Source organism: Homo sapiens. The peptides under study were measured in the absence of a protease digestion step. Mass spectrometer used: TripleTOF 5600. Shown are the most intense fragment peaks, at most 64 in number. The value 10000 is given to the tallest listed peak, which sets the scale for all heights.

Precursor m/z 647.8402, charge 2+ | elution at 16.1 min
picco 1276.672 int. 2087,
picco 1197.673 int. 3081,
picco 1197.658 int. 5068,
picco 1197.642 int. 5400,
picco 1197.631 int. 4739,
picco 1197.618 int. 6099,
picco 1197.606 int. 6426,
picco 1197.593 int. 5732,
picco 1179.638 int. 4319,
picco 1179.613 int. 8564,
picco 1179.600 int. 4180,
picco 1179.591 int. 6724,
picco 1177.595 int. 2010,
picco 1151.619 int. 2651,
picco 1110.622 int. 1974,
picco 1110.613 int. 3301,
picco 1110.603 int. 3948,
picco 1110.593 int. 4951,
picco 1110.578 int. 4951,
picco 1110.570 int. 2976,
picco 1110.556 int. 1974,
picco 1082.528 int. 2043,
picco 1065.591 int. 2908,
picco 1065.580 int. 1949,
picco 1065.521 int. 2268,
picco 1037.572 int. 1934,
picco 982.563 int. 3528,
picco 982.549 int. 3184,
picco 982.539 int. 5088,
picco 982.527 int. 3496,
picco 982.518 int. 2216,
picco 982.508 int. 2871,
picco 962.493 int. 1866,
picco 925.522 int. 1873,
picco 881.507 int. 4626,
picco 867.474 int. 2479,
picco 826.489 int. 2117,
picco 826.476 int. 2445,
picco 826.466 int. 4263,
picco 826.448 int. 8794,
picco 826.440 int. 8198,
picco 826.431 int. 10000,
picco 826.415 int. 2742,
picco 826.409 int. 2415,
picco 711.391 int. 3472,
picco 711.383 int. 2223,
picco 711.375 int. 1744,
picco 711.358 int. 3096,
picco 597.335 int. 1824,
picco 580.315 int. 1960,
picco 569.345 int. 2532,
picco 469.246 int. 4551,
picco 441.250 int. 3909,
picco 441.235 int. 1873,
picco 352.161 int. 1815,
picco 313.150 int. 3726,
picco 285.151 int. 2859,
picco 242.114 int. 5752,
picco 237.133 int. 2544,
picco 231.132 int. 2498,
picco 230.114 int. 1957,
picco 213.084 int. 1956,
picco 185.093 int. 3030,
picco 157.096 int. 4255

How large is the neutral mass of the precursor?
1293.666 Da = 2 × (m/z − 1.00728).

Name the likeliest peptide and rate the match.
PSGAGVPRTLENP
Match probability: 0.99

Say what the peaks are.
y_2 230.11
y_7 826.44
y_8 925.52
y_9 982.53
y_11 1110.59
y_12 1197.62
b_2 185.09
b_3 242.11
b_4 313.15
b_6 469.25
b_11 1065.58
b_12 1179.61
y_2-NH3 213.08
y_6-H2O 711.38
b_5-H2O 352.16
a_2 157.10
a_6 441.25
a_11 1037.57
a_12 1151.62
int PRTLE 597.34
int PRTLEN 711.38